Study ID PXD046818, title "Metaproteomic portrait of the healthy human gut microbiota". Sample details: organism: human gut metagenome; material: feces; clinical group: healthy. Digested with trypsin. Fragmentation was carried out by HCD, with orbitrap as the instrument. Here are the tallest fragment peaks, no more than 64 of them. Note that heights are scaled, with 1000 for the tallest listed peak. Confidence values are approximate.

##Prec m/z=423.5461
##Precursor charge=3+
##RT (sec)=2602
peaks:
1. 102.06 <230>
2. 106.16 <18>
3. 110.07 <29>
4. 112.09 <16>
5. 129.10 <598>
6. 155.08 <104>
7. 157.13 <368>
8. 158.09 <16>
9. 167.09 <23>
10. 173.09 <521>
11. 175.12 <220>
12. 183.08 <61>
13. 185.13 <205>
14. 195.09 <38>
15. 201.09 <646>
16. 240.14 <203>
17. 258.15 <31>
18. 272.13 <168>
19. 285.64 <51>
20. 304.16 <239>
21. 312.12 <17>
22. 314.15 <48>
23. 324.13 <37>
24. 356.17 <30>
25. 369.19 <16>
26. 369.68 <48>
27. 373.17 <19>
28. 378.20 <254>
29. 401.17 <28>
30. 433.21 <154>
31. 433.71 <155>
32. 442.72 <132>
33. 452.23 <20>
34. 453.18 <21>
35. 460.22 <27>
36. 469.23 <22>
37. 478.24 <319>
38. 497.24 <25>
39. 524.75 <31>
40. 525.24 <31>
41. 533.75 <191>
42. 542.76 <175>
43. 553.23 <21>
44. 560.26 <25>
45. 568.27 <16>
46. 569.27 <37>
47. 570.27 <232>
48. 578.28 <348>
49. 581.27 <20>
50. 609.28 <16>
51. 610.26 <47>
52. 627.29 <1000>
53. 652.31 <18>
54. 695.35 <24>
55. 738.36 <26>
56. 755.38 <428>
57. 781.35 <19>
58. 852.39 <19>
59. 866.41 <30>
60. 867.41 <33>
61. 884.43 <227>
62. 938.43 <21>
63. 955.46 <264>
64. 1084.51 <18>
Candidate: IAEAEKGHEER
Assignment confidence: near certain
Elemental formula: C52H85N17O20
Monoisotopic mass: 1267.6157 Da
Precursor error: +0.6 ppm
Cleavages seen: 10 of 10
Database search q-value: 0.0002
Neutral mass: 1267.616 Da
Ion assignments: 102.06 E immonium, 110.07 H immonium, 112.09 R-NH3 immonium, 157.13 a2, 158.09 y1-NH3, 167.09 GH-CO internal, 173.09 AE-CO internal, 175.12 y1, 183.08 AE-H2O internal, 185.13 b2, 195.09 GH internal, 201.09 AE internal, 240.14 EK-H2O internal, 258.15 EK internal, 272.13 AEA internal, 285.64 y4(2+), 304.16 y2, 314.15 y5(2+), 324.13 GHE internal, 369.19 y6-H2O(2+), 369.68 y6-NH3(2+), 378.20 y6(2+), 401.17 AEAE internal, 433.21 y3, 433.71 y7-H2O(2+), 442.72 y7(2+), 452.23 EKGH internal, 453.18 GHEE internal, 469.23 y8-H2O(2+), 478.24 y8(2+), 533.75 y9-H2O(2+), 542.76 y9(2+), 569.27 y10-H2O(2+), 570.27 y4, 578.28 y10(2+), 609.28 y5-H2O, 610.26 y5-NH3, 627.29 y5, 738.36 y6-NH3, 755.38 y6, 866.41 y7-H2O, 867.41 y7-NH3, 884.43 y7, 938.43 y8-NH3, 955.46 y8, 1084.51 y9